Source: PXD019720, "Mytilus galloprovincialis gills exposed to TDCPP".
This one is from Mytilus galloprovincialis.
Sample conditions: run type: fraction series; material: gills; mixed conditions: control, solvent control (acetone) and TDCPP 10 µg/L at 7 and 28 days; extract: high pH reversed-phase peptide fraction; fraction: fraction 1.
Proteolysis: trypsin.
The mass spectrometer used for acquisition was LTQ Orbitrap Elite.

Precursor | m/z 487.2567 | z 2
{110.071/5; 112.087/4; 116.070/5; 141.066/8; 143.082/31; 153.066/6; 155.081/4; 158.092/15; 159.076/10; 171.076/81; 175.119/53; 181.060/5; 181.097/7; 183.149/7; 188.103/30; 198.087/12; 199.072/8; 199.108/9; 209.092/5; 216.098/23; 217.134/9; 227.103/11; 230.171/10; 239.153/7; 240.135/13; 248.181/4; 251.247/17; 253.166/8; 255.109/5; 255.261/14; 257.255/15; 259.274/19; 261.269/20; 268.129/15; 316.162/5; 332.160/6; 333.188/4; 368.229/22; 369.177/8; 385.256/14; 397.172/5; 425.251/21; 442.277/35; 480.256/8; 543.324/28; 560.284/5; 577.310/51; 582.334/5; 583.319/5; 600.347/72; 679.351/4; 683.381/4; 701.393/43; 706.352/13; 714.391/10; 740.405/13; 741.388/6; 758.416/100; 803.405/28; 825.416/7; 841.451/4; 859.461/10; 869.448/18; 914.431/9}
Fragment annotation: Imm-R-NH3 = 112.09, int(TG-H2O) = 141.07, int(GP) = 155.08, y1-NH3 = 158.09, int(TG) = 159.08, y1 = 175.12, a2 = 188.10, b2-H2O = 198.09, b2-NH3 = 199.07, b2 = 216.10, b3-H2O = 255.11, y3-NH3 = 368.23, y3 = 385.26, y4-NH3 = 425.25, y4 = 442.28, y5 = 543.32, y6-H2O = 582.33, y6-NH3 = 583.32, y6 = 600.35, y7-H2O = 683.38, y7 = 701.39, y8-H2O = 740.41, y8-NH3 = 741.39, y8 = 758.42, y9-H2O = 841.45, y9 = 859.46
Ranking:
#1 NTGTGTGPIR | 0.99
Molecular formula: C39H68N14O15; Calculated mass: 972.4989 Da; Error: -0.0 ppm; Matched intensity: 52%; Bonds covered: 8 of 9; Protein match: Heparan sulfate proteoglycan 2 (Perlecan) (MGAL_10B066868, A0A8B6E7A6); Position in protein: 797-806; Protein's organism: Mytilus galloprovincialis; Precursor neutral mass: 972.499 Da; Residues whose order the peaks leave open: P8-I9